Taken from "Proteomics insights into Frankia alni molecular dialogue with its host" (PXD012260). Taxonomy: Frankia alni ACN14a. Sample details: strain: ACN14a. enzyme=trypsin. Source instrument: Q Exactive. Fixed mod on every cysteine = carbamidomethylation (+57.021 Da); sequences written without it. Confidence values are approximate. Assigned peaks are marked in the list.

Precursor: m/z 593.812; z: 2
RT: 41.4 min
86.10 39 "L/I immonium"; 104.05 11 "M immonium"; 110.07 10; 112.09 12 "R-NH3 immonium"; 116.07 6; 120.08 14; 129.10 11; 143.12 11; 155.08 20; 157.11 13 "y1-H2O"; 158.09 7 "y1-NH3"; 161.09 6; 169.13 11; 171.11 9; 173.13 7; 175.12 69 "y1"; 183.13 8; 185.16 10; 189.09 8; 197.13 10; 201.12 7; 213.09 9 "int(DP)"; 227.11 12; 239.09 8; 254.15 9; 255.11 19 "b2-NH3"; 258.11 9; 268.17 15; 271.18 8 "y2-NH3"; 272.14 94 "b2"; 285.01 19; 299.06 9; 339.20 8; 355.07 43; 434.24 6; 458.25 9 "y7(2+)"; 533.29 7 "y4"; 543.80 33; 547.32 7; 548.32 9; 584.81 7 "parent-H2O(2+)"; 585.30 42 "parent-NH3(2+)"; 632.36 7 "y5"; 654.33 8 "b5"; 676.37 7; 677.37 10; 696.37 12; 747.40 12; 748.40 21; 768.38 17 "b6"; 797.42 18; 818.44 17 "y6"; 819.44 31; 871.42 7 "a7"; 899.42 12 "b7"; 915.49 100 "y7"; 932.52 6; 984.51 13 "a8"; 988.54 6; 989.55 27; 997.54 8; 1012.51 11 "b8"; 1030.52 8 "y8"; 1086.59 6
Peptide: RDPWVNMLR (99%)
Calculated mass: 1185.6077 Da
Source protein: methylmalonyl-CoA mutase (mutA, Q0RFZ7)
Position in protein: 326-334
Observed mass: 1185.609 Da
Order not shown by the fragments: none